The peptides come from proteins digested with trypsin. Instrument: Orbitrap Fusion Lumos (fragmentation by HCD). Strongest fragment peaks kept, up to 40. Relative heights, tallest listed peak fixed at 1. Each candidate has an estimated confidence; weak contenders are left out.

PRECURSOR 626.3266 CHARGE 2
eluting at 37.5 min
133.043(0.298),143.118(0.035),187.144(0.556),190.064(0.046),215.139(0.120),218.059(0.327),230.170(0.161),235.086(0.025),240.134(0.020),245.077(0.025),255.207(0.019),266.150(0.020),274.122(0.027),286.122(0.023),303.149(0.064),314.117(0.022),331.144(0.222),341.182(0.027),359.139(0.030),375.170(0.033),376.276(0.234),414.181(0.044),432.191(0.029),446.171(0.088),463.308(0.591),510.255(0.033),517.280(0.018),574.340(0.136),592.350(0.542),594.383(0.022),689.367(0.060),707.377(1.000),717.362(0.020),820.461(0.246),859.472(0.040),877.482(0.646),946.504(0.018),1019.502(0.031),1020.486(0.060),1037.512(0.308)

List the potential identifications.
TLC(+57.02)GLDESK(+229.16) [firm]

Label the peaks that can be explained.
133.043 [imm C(cam)], 187.144 [a2], 190.064 [internal C(+57.02)G-CO], 215.139 [b2], 218.059 [internal C(+57.02)G], 230.170 [cleaved tag], 245.077 [internal DE], 274.122 [internal LC(+57.02)], 331.144 [internal LC(+57.02)G], 375.170 [b3], 376.276 [y1], 414.181 [b4-H2O], 432.191 [b4], 446.171 [internal C(+57.02)GLD], 463.308 [y2], 510.255 [y7-H2O^2], 574.340 [y3-H2O], 592.350 [y3], 689.367 [y4-H2O], 707.377 [y4], 820.461 [y5], 859.472 [y6-H2O], 877.482 [y6], 1019.502 [y7-H2O], 1020.486 [y7-NH3], 1037.512 [y7]

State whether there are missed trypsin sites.
None.

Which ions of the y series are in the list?
y1, y2, y3, y4, y5, y6 and y7.